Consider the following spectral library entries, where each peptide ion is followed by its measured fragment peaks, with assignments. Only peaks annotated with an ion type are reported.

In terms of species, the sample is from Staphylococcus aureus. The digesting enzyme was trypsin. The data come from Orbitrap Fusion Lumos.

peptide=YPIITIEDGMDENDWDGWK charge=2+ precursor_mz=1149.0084
130.086 5 y1-NH3
136.076 18 imm. Y
147.113 10 y1
159.092 13 imm. W
183.149 30 internal PI-CO
187.144 7 internal IT-CO
211.144 57 internal PI
215.139 9 internal IT
233.128 47 a2
261.123 99 b2
324.228 40 internal PII
333.190 6 y2
356.198 9 b3-H2O
374.207 74 b3
390.213 43 y3
425.276 19 internal PIIT
459.297 30 a4
487.291 30 b4
505.240 28 y4
570.328 32 b5-H2O
588.338 18 b5
683.413 5 b6-H2O
691.318 67 y5
788.333 5 y6-H2O
806.345 26 y6
903.356 6 y7-NH3
920.384 32 y7
1031.415 15 y8-H2O
1049.428 34 y8
1164.453 32 y9
1295.492 8 y10
1335.503 4 y11-NH3
1352.512 100 y11
1450.512 8 y12-NH3
1467.536 53 y12
1578.572 35 y13-H2O
1596.578 78 y13
1709.659 50 y14
1810.708 77 y15
1905.791 4 y16-H2O
Estimated probability: 99%

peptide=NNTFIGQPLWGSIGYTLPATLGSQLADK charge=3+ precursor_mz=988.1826
136.075 4 imm. Y
159.091 3 imm. W
229.092 5 b2
262.139 3 y2
270.144 3 internal PAT
312.129 9 b3-H2O
330.140 4 b3
333.176 3 y3
446.258 3 y4
459.198 8 b4-H2O
477.211 4 b4
573.265 2 b5-NH3
590.292 3 b5
647.312 3 b6
661.343 3 y6
718.371 18 y7
757.364 2 b7-H2O
775.375 7 b7
831.454 7 y8
932.503 13 y9
1003.539 7 y10
1082.589 4 y11-H2O
1100.593 100 y11
1213.669 7 y12
1297.629 2 b12-H2O
1314.719 10 y13
1534.807 7 y15
Estimated probability: 99%

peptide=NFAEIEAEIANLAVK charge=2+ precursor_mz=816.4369
120.081 30 imm. F
147.112 10 y1
228.135 17 internal NL
234.123 83 a2
245.093 22 b2-NH3
262.119 75 b2
333.156 43 b3
462.200 32 b4
544.345 24 y5
615.375 32 y6
728.466 32 y7
1057.591 100 y10
1170.677 47 y11
Estimated probability: 99%

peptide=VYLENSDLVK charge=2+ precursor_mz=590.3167
129.102 2 y1-H2O
130.086 2 y1-NH3
136.076 40 imm. Y
147.113 4 y1
185.165 4 internal LV-CO
213.159 3 internal LV
215.140 3 internal LE-CO
226.082 2 internal EN-H2O
235.144 61 a2
243.134 5 internal LE
244.093 2 internal EN
246.182 4 y2
249.160 10 internal YL-CO
263.139 27 b2
277.154 3 internal YL
316.150 2 internal SDL
317.112 3 internal NSD
359.265 6 y3
376.225 3 b3
430.193 4 internal NSDL
446.154 3 internal ENSD
561.325 4 y5
675.369 24 y6
786.402 6 y7-H2O
804.412 36 y7
917.493 100 y8
1080.556 26 y9
Estimated probability: 99%